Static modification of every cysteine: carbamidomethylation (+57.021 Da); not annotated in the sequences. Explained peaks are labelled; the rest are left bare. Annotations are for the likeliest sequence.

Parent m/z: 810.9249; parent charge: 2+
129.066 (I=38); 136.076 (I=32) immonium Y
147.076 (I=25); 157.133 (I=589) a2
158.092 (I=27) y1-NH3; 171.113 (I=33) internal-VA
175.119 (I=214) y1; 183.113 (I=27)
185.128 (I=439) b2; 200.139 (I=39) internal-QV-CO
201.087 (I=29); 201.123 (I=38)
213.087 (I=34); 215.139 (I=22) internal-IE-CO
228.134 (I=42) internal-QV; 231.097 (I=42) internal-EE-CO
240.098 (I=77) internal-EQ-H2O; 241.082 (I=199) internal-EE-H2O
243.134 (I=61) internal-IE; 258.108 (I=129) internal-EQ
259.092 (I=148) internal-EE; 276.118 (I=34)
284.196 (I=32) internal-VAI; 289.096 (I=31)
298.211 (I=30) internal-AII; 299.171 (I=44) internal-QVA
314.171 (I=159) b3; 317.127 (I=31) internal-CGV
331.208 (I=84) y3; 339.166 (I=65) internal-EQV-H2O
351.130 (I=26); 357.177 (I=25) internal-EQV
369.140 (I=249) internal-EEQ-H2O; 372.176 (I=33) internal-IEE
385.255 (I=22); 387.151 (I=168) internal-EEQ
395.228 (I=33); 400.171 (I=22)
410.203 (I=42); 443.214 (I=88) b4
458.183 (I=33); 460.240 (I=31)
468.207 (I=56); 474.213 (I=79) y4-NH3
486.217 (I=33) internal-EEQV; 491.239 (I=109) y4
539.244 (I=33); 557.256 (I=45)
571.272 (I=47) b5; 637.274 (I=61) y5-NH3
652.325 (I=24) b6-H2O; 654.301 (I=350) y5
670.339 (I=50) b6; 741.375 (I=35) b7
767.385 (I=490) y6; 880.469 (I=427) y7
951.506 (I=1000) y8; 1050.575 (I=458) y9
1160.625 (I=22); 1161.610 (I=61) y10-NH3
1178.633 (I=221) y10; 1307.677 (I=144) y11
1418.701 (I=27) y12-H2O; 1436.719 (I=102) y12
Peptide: AIEEQVAIIYCGVR
Probability correct: 0.99
Also possible: none in contention
Modifications: only the fixed ones | Formula: C71H117N19O22S | Monoisotopic mass: 1619.8341 Da | Precursor mass error: +0.7 ppm | Cleavages seen: 11 of 13 | Termini: one end was not made by the enzyme

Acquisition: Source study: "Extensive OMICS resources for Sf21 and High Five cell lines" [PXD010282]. Species listed for the study: Spodoptera frugiperda and Trichoplusia ni. Sample details: strain: Sf21; material: cells; extract: tryptic peptides, high pH reversed-phase prefractionated; method: MaxQuant Andromeda peak list, HCD FTMS. Peptides were produced with trypsin as the protease. Multiply charged fragments may be listed at their singly charged m/z, since the data were charge-deconvoluted.